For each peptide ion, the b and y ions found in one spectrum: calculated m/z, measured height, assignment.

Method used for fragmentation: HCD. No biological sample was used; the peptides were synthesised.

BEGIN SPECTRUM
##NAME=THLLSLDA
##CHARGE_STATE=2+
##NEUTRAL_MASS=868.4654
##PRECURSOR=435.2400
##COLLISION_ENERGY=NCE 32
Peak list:
* 205.082|509 (y2)
* 239.114|869 (b2)
* 352.198|999 (b3)
* 465.282|250 (b4)
* 552.314|370 (b5)
* 665.398|80 (b6)
* 780.425|60 (b7)
END SPECTRUM

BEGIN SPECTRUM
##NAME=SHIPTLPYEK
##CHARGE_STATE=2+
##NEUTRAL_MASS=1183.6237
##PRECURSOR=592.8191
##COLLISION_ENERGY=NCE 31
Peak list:
* 147.113|30 (y1)
* 225.098|999 (b2)
* 276.155|40 (y2)
* 338.182|519 (b3)
* 424.232|10 (y7^2)
* 439.219|20 (y3)
* 536.271|420 (y4)
* 649.367|80 (b6)
* 750.403|20 (y6)
* 847.456|699 (y7)
* 960.540|150 (y8)
END SPECTRUM

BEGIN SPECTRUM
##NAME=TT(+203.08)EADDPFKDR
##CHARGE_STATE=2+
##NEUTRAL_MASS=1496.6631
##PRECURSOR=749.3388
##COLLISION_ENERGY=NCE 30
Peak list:
* 175.119|60 (y1)
* 290.146|20 (y2)
* 482.230|50 (y8^2)
* 546.751|150 (y9^2)
* 662.362|999 (y5)
* 777.389|220 (y6)
* 892.416|120 (y7)
* 963.453|180 (y8)
* 1092.496|150 (y9)
END SPECTRUM

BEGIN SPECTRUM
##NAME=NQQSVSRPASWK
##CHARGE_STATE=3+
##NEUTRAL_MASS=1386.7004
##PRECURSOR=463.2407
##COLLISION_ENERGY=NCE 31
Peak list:
* 147.113|470 (y1)
* 243.109|220 (b2)
* 294.661|40 (y5^2)
* 333.192|150 (y2)
* 371.167|30 (b3)
* 372.711|80 (y6^2)
* 416.227|669 (y7^2)
* 420.224|90 (y3)
* 465.761|360 (y8^2)
* 491.261|60 (y4)
* 509.277|999 (y9^2)
* 573.307|270 (y10^2)
* 588.314|290 (y5)
* 637.336|10 (y11^2)
* 744.415|30 (y6)
* 831.447|220 (y7)
* 930.516|80 (y8)
* 1017.548|110 (y9)
END SPECTRUM

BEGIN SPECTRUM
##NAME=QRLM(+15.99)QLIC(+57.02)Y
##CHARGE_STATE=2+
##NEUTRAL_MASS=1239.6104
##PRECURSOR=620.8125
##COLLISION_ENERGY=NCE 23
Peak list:
* 182.081|70 (y1)
* 285.167|20 (b2)
* 337.176|40 (b5^2)
* 342.112|999 (y2)
* 393.718|190 (b6^2)
* 450.260|140 (b7^2)
* 455.196|80 (y3)
* 530.276|210 (b8^2)
* 545.286|50 (b4)
* 568.280|10 (y4)
* 673.345|70 (b5)
* 696.339|10 (y5)
* 786.429|240 (b6)
* 899.513|969 (b7)
* 1059.544|60 (b8)
END SPECTRUM

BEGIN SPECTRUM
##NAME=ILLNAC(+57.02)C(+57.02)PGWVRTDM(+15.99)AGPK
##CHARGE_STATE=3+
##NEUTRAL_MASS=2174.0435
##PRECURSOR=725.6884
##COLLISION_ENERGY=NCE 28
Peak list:
* 227.175|879 (b2)
* 244.166|60 (y2)
* 301.187|50 (y3)
* 340.259|90 (b3)
* 454.302|30 (b4)
* 495.755|20 (y9^2)
* 519.260|60 (y5)
* 525.340|40 (b5)
* 665.832|290 (y12^2)
* 745.848|300 (y13^2)
* 825.863|589 (y14^2)
* 861.381|669 (y15^2)
* 891.435|20 (y8)
* 918.403|999 (y16^2)
* 966.450|120 (b17^2)
* 974.945|969 (y17^2)
* 990.504|20 (y9)
* 999.475|40 (b9)
* 1031.487|110 (y18^2)
* 1330.657|40 (y12)
END SPECTRUM

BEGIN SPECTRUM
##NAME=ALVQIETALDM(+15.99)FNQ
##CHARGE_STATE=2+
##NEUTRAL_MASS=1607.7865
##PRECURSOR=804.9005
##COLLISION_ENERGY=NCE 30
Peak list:
* 147.076|999 (y1)
* 185.128|699 (b2)
* 261.119|679 (y2)
* 284.197|330 (b3)
* 408.188|230 (y3)
* 412.255|509 (b4)
* 525.340|300 (b5)
* 555.223|140 (y4)
* 654.382|150 (b6)
* 670.250|130 (y5)
* 783.334|100 (y6)
* 826.467|260 (b8)
* 939.551|120 (b9)
* 1054.578|180 (b10)
END SPECTRUM

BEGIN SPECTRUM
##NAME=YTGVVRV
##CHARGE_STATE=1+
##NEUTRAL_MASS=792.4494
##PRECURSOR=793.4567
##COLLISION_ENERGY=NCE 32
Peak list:
* 265.118|370 (b2)
* 274.187|280 (y2)
* 322.140|549 (b3)
* 373.256|150 (y3)
* 421.208|999 (b4)
* 520.277|390 (b5)
* 529.346|90 (y5)
* 630.393|130 (y6)
* 676.378|859 (b6)
END SPECTRUM